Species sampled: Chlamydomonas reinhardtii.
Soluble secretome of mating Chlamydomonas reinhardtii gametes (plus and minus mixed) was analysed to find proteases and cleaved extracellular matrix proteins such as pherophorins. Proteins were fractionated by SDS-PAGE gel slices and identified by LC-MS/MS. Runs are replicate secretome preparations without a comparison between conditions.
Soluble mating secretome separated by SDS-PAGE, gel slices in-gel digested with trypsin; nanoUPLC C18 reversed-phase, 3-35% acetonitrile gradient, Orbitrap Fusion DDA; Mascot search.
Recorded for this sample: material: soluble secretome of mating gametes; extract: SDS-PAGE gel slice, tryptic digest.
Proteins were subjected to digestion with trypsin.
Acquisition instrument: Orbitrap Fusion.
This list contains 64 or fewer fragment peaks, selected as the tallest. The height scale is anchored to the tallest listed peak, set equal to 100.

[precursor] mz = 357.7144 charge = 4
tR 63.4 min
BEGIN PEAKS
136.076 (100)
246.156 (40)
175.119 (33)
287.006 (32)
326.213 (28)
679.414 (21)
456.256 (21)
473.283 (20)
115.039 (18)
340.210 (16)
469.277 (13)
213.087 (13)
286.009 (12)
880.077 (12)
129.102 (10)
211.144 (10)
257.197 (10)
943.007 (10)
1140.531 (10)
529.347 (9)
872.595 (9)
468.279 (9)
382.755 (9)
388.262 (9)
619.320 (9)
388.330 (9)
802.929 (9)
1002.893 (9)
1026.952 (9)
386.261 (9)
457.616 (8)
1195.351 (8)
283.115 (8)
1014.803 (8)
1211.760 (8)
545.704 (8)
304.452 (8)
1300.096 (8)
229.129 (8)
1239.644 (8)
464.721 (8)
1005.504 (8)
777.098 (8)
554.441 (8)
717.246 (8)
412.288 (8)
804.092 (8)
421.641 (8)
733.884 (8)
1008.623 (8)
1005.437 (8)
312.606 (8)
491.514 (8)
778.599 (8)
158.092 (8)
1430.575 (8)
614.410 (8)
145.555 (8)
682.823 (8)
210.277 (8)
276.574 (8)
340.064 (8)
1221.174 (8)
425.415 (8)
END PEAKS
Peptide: KKPDPLIYNLAR
Confidence: 0.99
Chemical formula: C66H110N18O17 | Mass error: -0.8 ppm | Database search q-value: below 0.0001 | From protein: Uncharacterized protein (CHLRE_14g623000v5, A0A2K3CY49) | Species: Chlamydomonas reinhardtii | Measured neutral mass: 1426.828 Da | Order not fixed by the main ion series: P3-D4, P5-L6, I7-Y8, N9-L10
Fragment matches:
129.102	b2++
136.076	immonium Y
158.092	y1-NH3
175.119	y1
229.129	y2-NH3
246.156	y2
257.197	b2
340.210	b6++
456.256	y4-NH3
469.277	b4
473.283	y4
619.320	y5-NH3
679.414	b6